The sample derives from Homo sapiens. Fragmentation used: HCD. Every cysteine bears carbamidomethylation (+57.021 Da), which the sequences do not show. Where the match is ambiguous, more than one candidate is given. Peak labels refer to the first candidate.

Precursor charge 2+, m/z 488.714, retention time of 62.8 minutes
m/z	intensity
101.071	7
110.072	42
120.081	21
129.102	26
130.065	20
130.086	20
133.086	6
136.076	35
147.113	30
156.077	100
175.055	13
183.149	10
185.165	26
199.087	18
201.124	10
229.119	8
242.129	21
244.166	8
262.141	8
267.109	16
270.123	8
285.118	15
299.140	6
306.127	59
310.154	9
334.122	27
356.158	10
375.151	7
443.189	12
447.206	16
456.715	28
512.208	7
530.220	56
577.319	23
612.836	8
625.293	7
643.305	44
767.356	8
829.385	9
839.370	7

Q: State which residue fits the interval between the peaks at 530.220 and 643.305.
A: Observed 113.085, residue mass 113.084, matched to leucine or isoleucine (L/I).

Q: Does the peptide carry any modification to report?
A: Yes. On the peptide: oxidation on M1.

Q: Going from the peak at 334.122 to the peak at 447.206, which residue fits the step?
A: Observed 113.084, residue mass 113.084, matched to leucine or isoleucine (L/I).

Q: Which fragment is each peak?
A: y1 at 156.077, y2 at 285.118, y3 at 356.158, y4 at 443.189, y5 at 530.220, y6 at 643.305, y7 at 829.385, b2 at 334.122, b3 at 447.206, y2-18 at 267.109, y5-18 at 512.208, y6-18 at 625.293, b2-64 at 270.123, a2 at 306.127, parent-64^2+ at 456.715, int. IS at 201.124, int. SSAE at 375.151, immonium H at 110.072

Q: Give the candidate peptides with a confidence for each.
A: M[Oxidation]WISSAEH
Conf.: firm